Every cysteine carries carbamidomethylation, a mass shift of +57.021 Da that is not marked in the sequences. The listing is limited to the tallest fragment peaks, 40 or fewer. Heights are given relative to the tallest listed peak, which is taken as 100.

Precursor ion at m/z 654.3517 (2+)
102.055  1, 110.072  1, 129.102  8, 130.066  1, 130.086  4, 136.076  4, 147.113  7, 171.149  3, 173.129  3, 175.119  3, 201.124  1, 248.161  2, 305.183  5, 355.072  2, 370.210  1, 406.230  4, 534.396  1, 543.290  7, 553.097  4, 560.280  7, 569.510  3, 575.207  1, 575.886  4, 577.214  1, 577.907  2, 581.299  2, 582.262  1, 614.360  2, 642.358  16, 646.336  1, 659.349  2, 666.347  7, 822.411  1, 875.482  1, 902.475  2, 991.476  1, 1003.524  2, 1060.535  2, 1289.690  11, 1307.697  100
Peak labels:
  147.113 y1 +K
  248.161 y2 +T
  305.183 y3 +G
  406.230 y4 +T
  666.347 y6 +PY
  543.290 b5
  642.358 b6 +V
  370.210 b7++ +P
  902.475 b8 +Y
  1003.524 b9 +T
  1060.535 b10 +G
  581.299 b11++ +T
  129.102 y1-H2O
  130.086 y1-NH3
  614.360 a6
  1307.697 precursor
  102.055 imm. E
  136.076 imm. Y
Peptide: RAVSEVPYTGTK, 0.99
PTMs: none
Calculated monoisotopic mass: 1306.6881 Da
Precursor error: +0.6 ppm
Backbone bonds with an ion: 7 of 11
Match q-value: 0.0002

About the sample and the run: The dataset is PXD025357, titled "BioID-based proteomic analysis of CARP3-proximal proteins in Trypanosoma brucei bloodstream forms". The sample originates from Trypanosoma brucei. Experimental condition: material: cells; time: bloodstream form. Protein cleavage by trypsin. Instrument: Q Exactive. Processing: isotope clusters collapsed and converted to charge 1; other peaks left as measured.